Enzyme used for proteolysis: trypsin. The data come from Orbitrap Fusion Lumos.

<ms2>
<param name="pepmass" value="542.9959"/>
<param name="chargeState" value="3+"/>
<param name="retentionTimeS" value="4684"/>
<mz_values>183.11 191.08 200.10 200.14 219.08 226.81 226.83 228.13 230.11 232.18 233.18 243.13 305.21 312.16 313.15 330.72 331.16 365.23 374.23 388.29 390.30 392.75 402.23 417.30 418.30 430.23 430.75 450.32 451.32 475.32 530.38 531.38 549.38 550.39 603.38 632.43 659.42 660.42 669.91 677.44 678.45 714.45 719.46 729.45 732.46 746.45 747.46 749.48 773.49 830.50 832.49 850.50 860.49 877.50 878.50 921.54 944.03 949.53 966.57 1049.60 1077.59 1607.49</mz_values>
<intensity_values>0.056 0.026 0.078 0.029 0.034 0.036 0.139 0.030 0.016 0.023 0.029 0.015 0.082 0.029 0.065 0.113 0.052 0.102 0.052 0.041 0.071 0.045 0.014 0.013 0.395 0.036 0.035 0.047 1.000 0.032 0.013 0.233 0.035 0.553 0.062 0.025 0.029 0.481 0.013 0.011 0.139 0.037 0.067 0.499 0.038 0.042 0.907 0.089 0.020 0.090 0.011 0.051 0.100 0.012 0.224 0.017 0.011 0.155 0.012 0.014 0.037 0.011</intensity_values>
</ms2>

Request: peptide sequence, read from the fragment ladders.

For precursor m/z 542.9959 and charge 3+: neutral mass 1625.966 Da.

y ladder, starting at 19.018 for water plus a proton, read from the C-terminus:
y1 451.32: +432.30 = K(+304.21)
y2 550.39: +99.07 = V
y3 678.45: +128.06 = Q
y4 749.48: +71.03 = A
Mass difference, last y ion to MH+: 877.49 = residues not identified by this step

b series, reading in from the N-terminus, initial value a proton (1.007):
b1 418.30: +417.29 = L/I with the terminal +304.21
b2 531.38: +113.08 = L/I
b3 660.42: +129.04 = E
b4 747.46: +87.04 = S
b5 878.50: +131.04 = M
b6 949.53: +71.03 = A
b7 1077.59: +128.06 = Q
Difference between MH+ less water and the last b ion: 531.37 = maybe K(+304.21) + V; order not shown

We match the spectrum to [TMTpro]-ILESMAQVK[TMTpro], calculated mass 1625.967 Da. Caveat: nothing in these steps tells L from I.

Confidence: 99%
Ions assigned: {"451.32": "y1", "747.46": "b4", "550.39": "y2", "729.45": "b4-H2O", "660.42": "b3", "418.30": "b1", "531.38": "b2", "878.50": "b5", "949.53": "b6", "678.45": "y3", "860.49": "b5-H2O", "749.48": "y4", "305.21": "whole tag", "200.10": "int AQ", "390.30": "a1", "719.46": "a4", "850.50": "a5", "732.46": "y4-NH3", "1077.59": "b7", "219.08": "int SM", "228.13": "int QV", "200.14": "int QV-CO", "191.08": "int SM-CO", "632.43": "a3", "921.54": "a6", "243.13": "int LE"}